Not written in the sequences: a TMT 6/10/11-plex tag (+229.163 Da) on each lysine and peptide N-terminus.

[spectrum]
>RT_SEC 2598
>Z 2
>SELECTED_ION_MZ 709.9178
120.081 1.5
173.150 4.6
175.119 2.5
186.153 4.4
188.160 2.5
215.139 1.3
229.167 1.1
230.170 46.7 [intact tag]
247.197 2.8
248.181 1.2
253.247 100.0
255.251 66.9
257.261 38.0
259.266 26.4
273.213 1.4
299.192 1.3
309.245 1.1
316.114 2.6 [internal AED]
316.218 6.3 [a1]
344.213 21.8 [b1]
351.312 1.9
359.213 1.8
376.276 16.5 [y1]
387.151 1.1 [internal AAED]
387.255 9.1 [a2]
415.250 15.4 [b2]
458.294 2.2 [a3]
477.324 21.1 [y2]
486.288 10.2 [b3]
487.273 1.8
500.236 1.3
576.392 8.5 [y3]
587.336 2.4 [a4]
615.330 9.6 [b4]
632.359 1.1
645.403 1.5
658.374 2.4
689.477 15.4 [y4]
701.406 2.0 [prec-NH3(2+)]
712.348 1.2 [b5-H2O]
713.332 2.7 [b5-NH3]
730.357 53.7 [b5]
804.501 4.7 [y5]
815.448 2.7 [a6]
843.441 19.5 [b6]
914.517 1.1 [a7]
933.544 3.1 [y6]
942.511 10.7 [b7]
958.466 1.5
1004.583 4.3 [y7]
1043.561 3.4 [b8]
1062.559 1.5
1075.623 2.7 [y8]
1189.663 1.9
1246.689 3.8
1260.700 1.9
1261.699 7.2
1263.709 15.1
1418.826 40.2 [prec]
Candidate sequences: {"NAAEDLVTK": "confident"}
Elemental formula: C56[13C]8H109N13[15N]2O20
Error: +2.0 ppm
Share of listed intensity explained: 53%
Bond coverage: 8 of 8
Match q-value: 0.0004
Protein match: Uncharacterized protein (KIW84_074098, A0A9D4VSV0)
Position in protein: 1075-1083
Measured neutral mass: 1417.821 Da
Order not fixed by the main ion series: none

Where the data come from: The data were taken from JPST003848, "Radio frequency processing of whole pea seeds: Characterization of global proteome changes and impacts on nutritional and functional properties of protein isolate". Sample from Lathyrus oleraceus subsp. oleraceus. Sample conditions: material: seed protein isolate. Proteolysis: trypsin. Analysis was carried out on Q Exactive.